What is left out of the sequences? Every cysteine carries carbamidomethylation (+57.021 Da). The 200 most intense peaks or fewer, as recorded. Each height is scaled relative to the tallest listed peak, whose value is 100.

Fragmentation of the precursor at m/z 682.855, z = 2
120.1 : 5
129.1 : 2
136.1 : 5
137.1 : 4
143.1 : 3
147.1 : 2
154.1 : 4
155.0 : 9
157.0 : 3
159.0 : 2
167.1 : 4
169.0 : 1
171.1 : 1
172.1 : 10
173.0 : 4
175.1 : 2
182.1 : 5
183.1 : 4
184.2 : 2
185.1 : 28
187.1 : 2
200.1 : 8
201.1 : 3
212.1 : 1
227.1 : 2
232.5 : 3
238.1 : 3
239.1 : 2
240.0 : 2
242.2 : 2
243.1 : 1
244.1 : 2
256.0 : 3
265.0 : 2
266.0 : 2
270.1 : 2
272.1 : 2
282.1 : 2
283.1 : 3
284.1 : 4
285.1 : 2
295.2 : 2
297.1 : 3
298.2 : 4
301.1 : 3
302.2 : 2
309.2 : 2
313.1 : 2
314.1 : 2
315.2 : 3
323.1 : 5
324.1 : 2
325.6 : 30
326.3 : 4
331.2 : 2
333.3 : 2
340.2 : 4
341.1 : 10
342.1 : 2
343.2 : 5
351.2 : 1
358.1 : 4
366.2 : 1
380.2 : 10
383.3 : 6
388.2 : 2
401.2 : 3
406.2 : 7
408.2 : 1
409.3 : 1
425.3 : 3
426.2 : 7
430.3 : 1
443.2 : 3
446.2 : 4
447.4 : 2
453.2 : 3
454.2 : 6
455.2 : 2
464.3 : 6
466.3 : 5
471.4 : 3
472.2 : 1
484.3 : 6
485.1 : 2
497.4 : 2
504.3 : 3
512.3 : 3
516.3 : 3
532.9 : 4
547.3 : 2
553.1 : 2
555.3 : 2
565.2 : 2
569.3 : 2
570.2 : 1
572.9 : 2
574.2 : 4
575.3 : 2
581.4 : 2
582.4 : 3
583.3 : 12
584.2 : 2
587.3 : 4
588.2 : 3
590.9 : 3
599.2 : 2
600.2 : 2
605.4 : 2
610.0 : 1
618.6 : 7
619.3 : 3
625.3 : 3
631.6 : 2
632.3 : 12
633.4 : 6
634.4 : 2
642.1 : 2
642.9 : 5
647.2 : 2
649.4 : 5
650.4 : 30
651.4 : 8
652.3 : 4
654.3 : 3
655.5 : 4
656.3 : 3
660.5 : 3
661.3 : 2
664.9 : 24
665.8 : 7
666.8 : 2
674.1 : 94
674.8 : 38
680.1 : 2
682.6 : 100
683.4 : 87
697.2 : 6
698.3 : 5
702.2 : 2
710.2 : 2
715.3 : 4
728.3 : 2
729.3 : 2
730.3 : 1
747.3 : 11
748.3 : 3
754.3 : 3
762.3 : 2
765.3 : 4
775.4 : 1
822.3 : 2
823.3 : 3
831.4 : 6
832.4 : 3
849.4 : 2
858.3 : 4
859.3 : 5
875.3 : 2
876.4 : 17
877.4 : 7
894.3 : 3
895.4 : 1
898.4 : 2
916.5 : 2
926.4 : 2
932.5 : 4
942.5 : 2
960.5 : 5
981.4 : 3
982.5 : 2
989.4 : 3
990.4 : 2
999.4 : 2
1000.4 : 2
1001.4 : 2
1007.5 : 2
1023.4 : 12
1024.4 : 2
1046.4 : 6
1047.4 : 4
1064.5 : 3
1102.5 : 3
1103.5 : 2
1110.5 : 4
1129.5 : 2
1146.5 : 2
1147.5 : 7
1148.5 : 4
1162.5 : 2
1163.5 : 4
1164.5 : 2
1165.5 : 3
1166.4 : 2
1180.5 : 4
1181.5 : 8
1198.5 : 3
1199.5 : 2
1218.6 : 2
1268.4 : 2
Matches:
  QATGIEDGELR(+10.01)R(+10.01) (almost certain)
Mods: a heavy SILAC label on R11 and a heavy SILAC label on R12; Formula: C42[13C]12H93N11[15N]8O21; Backbone bonds with an ion: 7 of 11; From protein: Cullin-4B (CUL4B, Q13620); Protein's organism: Homo sapiens; Precursor neutral mass: 1363.695 Da; Stretches of unproven order: Q1-A2, I5-E6, G8-E9, L10-R11
Fragment annotation: [(172.1, "a2"), (182.1, "b2-H2O"), (185.1, "y1"), (200.1, "b2"), (283.1, "b3-H2O"), (284.1, "b3-NH3"), (301.1, "b3"), (340.2, "b4-H2O"), (341.1, "b4-NH3"), (358.1, "b4"), (443.2, "a5"), (453.2, "b5-H2O"), (454.2, "b5-NH3"), (455.2, "b5-NH3 iso1"), (464.3, "y3"), (583.3, "b6-NH3 or y10++"), (632.3, "y5-H2O"), (650.4, "y5"), (651.4, "y5 iso1"), (674.1, "precursor-H2O++"), (715.3, "b7"), (747.3, "y6-H2O"), (754.3, "b8-H2O"), (765.3, "y6"), (876.4, "y7-H2O"), (1064.5, "y9"), (1163.5, "b11-NH3"), (1164.5, "b11-NH3 iso1"), (1165.5, "y10"), (1166.4, "y10 iso1")]

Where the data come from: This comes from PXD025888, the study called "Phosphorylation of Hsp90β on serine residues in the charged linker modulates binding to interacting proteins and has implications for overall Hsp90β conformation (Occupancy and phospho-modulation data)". Sample species: Homo sapiens. Data were collected on Orbitrap Fusion. Fragments were measured at unit resolution, so match them within 0.5 m/z.